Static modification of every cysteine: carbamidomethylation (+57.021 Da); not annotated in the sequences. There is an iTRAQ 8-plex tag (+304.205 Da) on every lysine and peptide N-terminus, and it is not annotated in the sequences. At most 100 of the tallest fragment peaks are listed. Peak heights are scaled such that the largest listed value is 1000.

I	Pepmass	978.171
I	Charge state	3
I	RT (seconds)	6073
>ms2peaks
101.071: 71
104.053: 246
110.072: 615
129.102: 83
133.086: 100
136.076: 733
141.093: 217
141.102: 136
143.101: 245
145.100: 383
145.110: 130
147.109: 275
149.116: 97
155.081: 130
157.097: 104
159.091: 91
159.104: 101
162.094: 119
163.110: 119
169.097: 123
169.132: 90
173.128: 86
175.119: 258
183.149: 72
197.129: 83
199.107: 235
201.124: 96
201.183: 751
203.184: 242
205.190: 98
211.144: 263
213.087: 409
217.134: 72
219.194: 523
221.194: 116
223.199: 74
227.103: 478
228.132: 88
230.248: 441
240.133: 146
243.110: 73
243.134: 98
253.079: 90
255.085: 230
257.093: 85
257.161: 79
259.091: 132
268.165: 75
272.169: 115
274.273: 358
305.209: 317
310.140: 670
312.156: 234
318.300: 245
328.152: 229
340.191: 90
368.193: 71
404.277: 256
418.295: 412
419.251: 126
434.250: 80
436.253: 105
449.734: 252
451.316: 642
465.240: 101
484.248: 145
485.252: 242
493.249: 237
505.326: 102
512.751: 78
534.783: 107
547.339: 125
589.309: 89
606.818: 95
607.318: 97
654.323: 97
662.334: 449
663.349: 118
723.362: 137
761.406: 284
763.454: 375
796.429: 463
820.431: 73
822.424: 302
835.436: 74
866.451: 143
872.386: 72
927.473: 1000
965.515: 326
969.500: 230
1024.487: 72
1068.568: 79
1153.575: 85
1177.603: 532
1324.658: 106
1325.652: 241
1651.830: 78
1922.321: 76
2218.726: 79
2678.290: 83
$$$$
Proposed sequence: CLFAMPETAIGLFPDVGGGYFLPR
P(correct): 90%
Modified residues: only the fixed ones; Molecular formula: C130[13C]7H206N31[15N]O35S2; Theoretical neutral mass: 2931.4970 Da; Backbone bonds with an ion: 11 of 23; Organism: Homo sapiens; Order not shown by the fragments: L2-A4, P6-E7, T8-A9, I10-L12, P14-D15, G17-L22
Ions assigned: [(104.053, "immonium M"), (136.076, "immonium Y"), (175.119, "y1"), (272.169, "y2"), (310.140, "internal PET-H2O"), (312.156, "internal PDV"), (328.152, "internal PET"), (368.193, "y6-NH3++"), (465.240, "b1"), (589.309, "y11++"), (654.323, "y12-NH3++"), (796.429, "b4"), (866.451, "y8"), (927.473, "b5"), (965.515, "y9"), (1153.575, "b7"), (1177.603, "y11"), (1324.658, "y12"), (1325.652, "b9")]

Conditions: Biological source: Homo sapiens. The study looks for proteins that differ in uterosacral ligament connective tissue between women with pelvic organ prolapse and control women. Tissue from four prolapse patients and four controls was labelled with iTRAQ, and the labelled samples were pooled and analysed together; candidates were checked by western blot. Sample details: material: uterosacral ligament connective tissue. The proteins were cleaved with trypsin. These spectra were measured on Q Exactive.